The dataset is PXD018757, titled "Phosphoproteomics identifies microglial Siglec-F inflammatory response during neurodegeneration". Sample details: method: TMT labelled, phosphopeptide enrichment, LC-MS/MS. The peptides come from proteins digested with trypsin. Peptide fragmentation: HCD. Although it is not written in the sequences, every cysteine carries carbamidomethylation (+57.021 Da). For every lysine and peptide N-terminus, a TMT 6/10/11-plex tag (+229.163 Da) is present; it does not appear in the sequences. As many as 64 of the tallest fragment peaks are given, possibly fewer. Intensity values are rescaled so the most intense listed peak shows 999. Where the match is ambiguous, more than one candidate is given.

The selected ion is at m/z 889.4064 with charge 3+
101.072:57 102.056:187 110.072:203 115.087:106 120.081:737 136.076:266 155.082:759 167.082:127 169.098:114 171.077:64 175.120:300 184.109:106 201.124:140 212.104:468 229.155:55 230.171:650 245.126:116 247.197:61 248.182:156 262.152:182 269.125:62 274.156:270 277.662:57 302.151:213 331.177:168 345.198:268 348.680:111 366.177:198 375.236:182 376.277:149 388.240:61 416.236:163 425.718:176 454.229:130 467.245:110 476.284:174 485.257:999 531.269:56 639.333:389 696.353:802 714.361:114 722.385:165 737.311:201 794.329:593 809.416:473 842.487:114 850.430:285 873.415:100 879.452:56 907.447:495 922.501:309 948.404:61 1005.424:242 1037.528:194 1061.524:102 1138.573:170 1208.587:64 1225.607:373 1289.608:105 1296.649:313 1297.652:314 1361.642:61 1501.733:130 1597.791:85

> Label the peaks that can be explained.
120.08 imm. F, 136.08 imm. Y, 155.08 int PG, 175.12 y1, 201.12 int IS, 212.10 int PGG, 230.17 tag ion, 245.13 y2-NH3, 262.15 y2, 269.13 int GGPG, 302.15 int PGF, 345.20 b1, 366.18 int PGGPG, 375.24 y3, 388.24 a2, 416.24 b2, 476.28 y4, 485.26 b3-H3PO4, 696.35 b6-H3PO4, 722.39 y6-CH4SO, 737.31 b5, 794.33 b6, 809.42 y7-CH4SO, 850.43 b8-H3PO4, 873.42 y7, 907.45 b9-H3PO4, 922.50 y8-CH4SO, 948.40 b8, 1005.42 b9, 1037.53 y9-CH4SO, 1061.52 b11-H3PO4, 1138.57 y10-CH4SO, 1208.59 b12-H3PO4, 1225.61 y11-CH4SO, 1289.61 y11, 1296.65 y12-CH4SO, 1297.65 y12-CH4SO iso1, 1597.79 y15-CH4SO

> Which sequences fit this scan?
DAS[Phospho]PGGPGGPGFASTDISM[Oxidation]YTLSR
Assignment confidence: 99%
Other possibilities: nothing close

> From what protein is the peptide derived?
Voltage-dependent calcium channel gamma-8 subunit (Cacng8, Q8VHW2), residues 288 to 311.